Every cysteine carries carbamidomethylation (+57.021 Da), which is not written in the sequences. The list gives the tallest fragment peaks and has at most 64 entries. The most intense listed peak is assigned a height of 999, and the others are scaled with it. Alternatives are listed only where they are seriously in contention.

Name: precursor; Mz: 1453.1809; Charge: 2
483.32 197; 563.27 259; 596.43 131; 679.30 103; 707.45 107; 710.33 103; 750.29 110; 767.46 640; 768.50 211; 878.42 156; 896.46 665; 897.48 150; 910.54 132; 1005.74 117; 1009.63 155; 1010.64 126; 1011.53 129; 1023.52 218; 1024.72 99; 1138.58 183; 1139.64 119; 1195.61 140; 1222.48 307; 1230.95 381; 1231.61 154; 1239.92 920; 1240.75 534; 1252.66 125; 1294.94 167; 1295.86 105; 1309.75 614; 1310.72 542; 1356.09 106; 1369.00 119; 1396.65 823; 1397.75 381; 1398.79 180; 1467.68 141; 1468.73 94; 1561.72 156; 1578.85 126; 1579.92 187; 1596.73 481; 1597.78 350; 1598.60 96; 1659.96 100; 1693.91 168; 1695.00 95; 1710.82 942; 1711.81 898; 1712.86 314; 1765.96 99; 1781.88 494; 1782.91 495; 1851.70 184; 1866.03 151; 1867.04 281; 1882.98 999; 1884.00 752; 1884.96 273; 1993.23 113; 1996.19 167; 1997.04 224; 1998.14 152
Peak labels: 1882.98 -> y18; 1710.82 -> y16; 1239.92 -> y23 2+; 1711.81 -> y16 iso1; 1396.65 -> y13; 1884.00 -> y18 iso1; 896.46 -> y8; 767.46 -> y7; 1309.75 -> y12 or b12; 1782.91 -> y17 iso1; 1781.88 -> y17; 1596.73 -> y15; 1397.75 -> y13 iso1; 1597.78 -> y15 iso1; 563.27 -> y5; 1023.52 -> b9; 768.50 -> y7 iso1; 1138.58 -> y10; 878.42 -> y8-H2O; 1009.63 -> y9; 897.48 -> y8 iso1; 1467.68 -> y14; 1195.61 -> b11; 910.54 -> b8; 1010.64 -> y9 iso1; 1578.85 -> b15-H2O or y15-H2O; 1252.66 -> y11; 1139.64 -> y10 iso1; 710.33 -> y6; 1468.73 -> y14 iso1
Match: VAEQPQEQITANEASGNEIEGFSNSQK
Conf.: 0.99
Modifications: none
Share of listed intensity explained: 65%
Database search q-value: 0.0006
Source protein: DUF1410 domain-containing protein (mhp446, Q600K9)
Species: Mesomycoplasma hyopneumoniae
Measured neutral mass: 2904.347 Da
Residues whose order the peaks leave open: V1-Q4, P5-Q8, S15-G16, S23-K27

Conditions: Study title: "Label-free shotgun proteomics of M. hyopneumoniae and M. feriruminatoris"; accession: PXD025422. Species listed for the study: Mesomycoplasma hyopneumoniae 232 and Mycoplasma feriruminatoris. Whole-proteome label-free shotgun comparison of a slow-growing mycoplasma (M. hyopneumoniae) and a fast-growing one (M. feriruminatoris) to study proteome features linked to growth rate. Cells of each species were grown in their own medium, lysed with urea or SDS buffer, with two biological replicates per condition and species. The sample: strain: 232; material: cells; medium: Hayflick medium without glucose with 0.5% sodium pyruvate; time: 48 h growth. Digestion: trypsin. The instrument was LTQ Orbitrap Velos, and the fragmentation method was CID. The fragment scans are low resolution (about ±0.5 m/z).